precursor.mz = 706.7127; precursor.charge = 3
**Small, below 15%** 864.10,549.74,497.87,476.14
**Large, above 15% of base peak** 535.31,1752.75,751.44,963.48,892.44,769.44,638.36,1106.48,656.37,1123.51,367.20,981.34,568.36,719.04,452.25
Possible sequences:
#1 ENILSVILLC(cam)AEDLPAYGK (0.90)
Mods: carbamidomethylation on C10
Molecular formula: C95H156N22O30S
Monoisotopic mass: 2117.1078 Da
Precursor mass error: +4.0 ppm
Matched intensity: 52%
Neutral mass: 2117.116 Da
Peak labels: 367.20 is y3, 452.25 is b4-H2O, 476.14 is int(C(cam)AED), 638.36 is b6-H2O, 656.37 is b6, 751.44 is b7-H2O, 769.44 is b7, 892.44 is y8, 963.48 is y9, 1106.48 is y10-NH3, 1123.51 is y10

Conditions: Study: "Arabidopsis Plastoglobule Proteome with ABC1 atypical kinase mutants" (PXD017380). Source organism: Arabidopsis thaliana. Sample conditions: strain: Col-0; time: 2.5 weeks growth; medium: soil, 16 hour photoperiod. The sample was digested using trypsin. The instrument in this experiment was Q Exactive.